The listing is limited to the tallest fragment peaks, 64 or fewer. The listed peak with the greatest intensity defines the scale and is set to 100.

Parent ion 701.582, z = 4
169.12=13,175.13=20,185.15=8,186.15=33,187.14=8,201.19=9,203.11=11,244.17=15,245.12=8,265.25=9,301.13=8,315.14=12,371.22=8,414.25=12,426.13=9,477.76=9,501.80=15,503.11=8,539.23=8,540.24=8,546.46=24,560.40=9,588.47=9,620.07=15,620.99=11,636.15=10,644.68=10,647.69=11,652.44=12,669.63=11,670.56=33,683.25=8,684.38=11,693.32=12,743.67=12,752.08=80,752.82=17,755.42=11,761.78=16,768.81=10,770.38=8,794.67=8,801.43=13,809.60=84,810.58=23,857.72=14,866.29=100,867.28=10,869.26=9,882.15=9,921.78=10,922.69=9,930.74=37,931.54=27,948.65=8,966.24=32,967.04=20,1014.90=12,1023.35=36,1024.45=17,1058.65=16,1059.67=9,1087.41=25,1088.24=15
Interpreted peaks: 175.13 y1, 265.25 y4(2+), 755.42 y6, 477.76 y8(2+), 546.46 y9(2+), 620.07 y10(2+), 670.56 y11(2+), 752.08 y12(2+), 501.80 y12(3+), 809.60 y13(2+), 540.24 y13(3+), 866.29 y14(2+), 930.74 y15(2+), 966.24 y16(2+), 644.68 y16(3+), 1023.35 y17(2+), 1058.65 y18(2+), 1087.41 y19(2+), 186.15 b2, 301.13 b3, 503.11 b5, 169.12 b2-NH3
First choice: ANDSDQGANAEIDYTFHQAPEVVRR
Posterior probability: 99%
Not ruled out: none
Modified residues: none; Formula: C118H179N37O43; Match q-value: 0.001; From protein: Protocadherin 1 (Pcdh1, F7BJK1); Protein positions: 143-167; Measured neutral mass: 2802.299 Da

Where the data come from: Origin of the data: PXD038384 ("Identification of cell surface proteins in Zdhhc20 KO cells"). Sample origin: Mus musculus. Sample conditions: material: pancreatic cancer cells; genotype: wild type (parental); extract: cell surface biotinylation enrichment. Digestion of the proteins employed trypsin. Instrument and fragmentation method: Orbitrap Fusion Lumos, HCD. Fragment m/z values are accurate only to about 0.5.